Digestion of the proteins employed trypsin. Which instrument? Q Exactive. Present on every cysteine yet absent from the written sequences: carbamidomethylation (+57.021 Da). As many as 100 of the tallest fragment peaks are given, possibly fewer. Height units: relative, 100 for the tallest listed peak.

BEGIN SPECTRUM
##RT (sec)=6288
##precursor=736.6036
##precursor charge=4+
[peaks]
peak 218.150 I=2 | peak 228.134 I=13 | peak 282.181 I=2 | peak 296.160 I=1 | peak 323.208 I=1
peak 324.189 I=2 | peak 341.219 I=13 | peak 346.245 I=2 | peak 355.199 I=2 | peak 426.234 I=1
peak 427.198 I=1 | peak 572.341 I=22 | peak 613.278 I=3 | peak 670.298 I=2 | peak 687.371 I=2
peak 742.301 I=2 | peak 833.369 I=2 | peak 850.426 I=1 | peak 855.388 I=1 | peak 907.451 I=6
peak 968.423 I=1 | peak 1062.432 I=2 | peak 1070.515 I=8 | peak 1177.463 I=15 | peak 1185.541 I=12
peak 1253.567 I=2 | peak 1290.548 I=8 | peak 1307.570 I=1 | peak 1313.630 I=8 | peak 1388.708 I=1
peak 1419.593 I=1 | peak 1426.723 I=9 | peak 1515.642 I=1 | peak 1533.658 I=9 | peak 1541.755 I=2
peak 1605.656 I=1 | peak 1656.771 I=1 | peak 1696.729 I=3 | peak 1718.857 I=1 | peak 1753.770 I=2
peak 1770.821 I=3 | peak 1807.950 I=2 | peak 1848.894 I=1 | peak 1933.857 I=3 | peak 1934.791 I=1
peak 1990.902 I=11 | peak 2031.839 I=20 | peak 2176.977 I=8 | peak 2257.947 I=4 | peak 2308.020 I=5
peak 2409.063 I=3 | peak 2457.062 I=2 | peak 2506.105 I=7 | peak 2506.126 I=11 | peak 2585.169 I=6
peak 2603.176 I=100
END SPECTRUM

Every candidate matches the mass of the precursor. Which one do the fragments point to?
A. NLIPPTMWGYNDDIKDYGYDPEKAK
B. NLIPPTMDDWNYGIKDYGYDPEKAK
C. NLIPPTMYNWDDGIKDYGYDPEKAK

A; NLIPPTMWGYNDDIKDYGYDPEKAK.

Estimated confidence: confident
Peaks accounted for: {"218.150": "y2", "228.134": "b2", "296.160": "int PPT", "323.208": "b3-H2O", "324.189": "b3-NH3", "341.219": "b3", "346.245": "y3", "355.199": "int PEK", "426.234": "int PEKA", "427.198": "int PPTM", "572.341": "y5", "613.278": "int PPTMW", "670.298": "int PPTMWG", "687.371": "y6", "850.426": "y7", "907.451": "y8", "1070.515": "y9", "1185.541": "y10", "1253.567": "y21++", "1313.630": "y11", "1426.723": "y12", "1541.755": "y13", "1656.771": "y14", "1770.821": "y15", "1990.902": "y17", "2176.977": "y18", "2308.020": "y19", "2409.063": "y20", "2506.126": "y21", "2585.169": "y22-H2O", "2603.176": "y22"}